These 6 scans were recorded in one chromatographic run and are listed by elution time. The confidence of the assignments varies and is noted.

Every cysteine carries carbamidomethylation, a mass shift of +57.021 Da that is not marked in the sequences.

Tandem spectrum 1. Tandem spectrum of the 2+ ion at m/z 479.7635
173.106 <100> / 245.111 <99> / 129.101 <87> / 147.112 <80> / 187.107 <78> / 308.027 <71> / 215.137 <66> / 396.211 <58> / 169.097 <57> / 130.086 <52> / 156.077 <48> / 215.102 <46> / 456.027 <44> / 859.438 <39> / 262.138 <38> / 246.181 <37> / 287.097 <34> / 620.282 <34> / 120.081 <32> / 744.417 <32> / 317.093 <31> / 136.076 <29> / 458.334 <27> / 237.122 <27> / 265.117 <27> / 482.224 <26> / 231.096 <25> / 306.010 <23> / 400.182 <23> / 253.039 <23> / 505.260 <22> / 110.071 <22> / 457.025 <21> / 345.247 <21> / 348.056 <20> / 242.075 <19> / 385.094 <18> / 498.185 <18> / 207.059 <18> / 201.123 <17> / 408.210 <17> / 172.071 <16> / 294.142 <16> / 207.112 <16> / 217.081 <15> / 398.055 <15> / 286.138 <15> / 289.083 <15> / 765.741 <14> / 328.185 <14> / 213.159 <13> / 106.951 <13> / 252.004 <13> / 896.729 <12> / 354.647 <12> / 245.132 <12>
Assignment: no peptide assigned

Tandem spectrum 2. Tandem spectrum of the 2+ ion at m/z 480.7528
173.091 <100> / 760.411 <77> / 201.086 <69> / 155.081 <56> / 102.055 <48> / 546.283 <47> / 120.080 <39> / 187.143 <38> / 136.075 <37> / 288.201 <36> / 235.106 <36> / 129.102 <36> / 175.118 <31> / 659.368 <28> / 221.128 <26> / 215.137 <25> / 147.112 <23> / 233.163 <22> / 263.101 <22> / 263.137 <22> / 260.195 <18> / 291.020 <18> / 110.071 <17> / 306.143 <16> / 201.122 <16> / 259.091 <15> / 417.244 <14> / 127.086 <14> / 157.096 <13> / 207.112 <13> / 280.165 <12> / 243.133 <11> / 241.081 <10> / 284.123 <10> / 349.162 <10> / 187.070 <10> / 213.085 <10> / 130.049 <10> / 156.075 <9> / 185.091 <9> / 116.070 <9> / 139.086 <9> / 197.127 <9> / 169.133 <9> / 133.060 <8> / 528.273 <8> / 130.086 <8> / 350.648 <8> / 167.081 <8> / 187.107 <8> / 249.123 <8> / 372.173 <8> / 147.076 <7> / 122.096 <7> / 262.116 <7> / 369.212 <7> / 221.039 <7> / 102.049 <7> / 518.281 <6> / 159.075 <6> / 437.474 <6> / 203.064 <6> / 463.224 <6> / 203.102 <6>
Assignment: no peptide assigned

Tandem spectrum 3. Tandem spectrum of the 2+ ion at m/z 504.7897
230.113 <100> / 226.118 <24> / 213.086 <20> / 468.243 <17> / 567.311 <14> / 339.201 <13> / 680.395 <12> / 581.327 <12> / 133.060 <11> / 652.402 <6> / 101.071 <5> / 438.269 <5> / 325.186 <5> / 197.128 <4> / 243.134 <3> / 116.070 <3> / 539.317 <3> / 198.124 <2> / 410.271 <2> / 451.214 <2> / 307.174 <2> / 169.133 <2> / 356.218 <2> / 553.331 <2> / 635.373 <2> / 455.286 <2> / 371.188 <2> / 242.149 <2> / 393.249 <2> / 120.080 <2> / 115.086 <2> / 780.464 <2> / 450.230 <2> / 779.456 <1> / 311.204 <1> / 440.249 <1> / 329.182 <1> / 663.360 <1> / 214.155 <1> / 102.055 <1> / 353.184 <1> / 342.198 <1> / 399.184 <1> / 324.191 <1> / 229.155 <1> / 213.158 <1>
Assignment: TQVISSVFK
Posterior probability: 0.95
Alternative assignments: none
Fragment matches: Imm-Q 101.071 | Imm-F 120.080 | b2-17 213.086 | int(VI) 213.158 | b2 230.113 | b3 329.182 | y3 393.249 | y5 567.311 | y6 680.395 | y7 779.456

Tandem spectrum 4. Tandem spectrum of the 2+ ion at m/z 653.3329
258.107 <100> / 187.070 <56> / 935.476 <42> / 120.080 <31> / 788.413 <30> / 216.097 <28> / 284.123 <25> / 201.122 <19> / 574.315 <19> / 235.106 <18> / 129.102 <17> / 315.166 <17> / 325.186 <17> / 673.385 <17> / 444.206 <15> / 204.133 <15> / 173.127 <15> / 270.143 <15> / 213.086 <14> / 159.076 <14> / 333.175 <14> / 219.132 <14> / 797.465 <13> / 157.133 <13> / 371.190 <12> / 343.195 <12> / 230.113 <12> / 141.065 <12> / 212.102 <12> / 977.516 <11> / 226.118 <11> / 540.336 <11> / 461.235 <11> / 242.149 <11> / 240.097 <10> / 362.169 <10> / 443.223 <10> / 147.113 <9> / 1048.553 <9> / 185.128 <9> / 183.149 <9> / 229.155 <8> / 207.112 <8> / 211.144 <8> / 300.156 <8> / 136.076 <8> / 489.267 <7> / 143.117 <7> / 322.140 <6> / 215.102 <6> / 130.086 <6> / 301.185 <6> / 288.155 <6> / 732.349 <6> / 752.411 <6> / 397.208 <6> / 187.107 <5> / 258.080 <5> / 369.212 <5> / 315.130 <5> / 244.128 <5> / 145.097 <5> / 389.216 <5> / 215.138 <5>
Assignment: no confident match

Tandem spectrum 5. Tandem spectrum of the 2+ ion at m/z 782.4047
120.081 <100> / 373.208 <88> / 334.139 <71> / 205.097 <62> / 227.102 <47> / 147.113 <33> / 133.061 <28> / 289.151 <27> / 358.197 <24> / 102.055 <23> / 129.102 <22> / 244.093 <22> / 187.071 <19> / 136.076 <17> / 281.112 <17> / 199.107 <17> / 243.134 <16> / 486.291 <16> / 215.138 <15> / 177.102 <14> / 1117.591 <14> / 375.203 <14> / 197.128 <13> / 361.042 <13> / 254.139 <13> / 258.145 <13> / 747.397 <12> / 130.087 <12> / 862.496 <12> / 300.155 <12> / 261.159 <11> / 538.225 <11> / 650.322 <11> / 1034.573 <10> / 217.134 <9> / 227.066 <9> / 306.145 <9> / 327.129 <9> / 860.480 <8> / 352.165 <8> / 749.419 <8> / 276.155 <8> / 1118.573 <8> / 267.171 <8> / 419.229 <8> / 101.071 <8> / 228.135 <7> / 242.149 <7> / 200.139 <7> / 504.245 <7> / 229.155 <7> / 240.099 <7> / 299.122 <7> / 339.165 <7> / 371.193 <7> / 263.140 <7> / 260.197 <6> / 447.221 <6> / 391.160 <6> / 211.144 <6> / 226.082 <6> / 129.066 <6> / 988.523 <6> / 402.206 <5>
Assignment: FGEIEQINFLPEK
Posterior probability: 0.99
Alternative assignments: none
Fragment matches: Imm-Q 101.071 | Imm-E 102.055 | Imm-F 120.081 | y1-18 129.102 | y1-17 130.087 | y1 147.113 | a2 177.102 | int(GE) 187.071 | int(PE-28) 199.107 | int(IN-28) 200.139 | b2 205.097 | int(LP) 211.144 | int(EI-28) 215.138 | int(PE) 227.102 | int(IN) 228.135 | int(QI) 242.149 | int(EI) 243.134 | y2-18 258.145 | int(FL) 261.159 | y2 276.155 | int(GEI) 300.155 | a3 306.145 | b3 334.139 | int(IEQ) 371.193 | y3 373.208 | int(INF) 375.203 | a4 419.229 | b4 447.221 | y4 486.291 | y6 747.397 | y7 860.480 | y9 1117.591

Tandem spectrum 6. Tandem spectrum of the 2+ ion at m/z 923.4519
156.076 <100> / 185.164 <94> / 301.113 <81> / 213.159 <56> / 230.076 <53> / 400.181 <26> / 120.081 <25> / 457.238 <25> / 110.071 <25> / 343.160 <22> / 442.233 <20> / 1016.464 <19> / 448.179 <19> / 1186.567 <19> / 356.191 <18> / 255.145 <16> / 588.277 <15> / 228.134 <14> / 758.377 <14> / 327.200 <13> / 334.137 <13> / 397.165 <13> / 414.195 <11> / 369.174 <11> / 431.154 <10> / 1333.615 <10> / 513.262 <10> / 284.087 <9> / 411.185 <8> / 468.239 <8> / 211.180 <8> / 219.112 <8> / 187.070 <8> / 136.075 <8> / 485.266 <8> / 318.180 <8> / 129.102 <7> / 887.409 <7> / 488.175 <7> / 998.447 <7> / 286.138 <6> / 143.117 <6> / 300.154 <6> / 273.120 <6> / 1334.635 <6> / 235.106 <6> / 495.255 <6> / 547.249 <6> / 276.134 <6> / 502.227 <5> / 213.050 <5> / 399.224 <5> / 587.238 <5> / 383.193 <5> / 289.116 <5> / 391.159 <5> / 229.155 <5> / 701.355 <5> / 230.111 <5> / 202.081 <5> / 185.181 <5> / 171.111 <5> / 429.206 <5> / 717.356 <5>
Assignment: unknown

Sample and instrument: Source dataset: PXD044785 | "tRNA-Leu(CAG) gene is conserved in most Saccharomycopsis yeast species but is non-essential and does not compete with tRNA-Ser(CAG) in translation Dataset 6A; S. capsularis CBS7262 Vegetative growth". Biological source: Saccharomycopsis capsularis. The protein sample was treated with trypsin for digestion. The peptide ions were fragmented by HCD; the mass spectrometer was Q Exactive.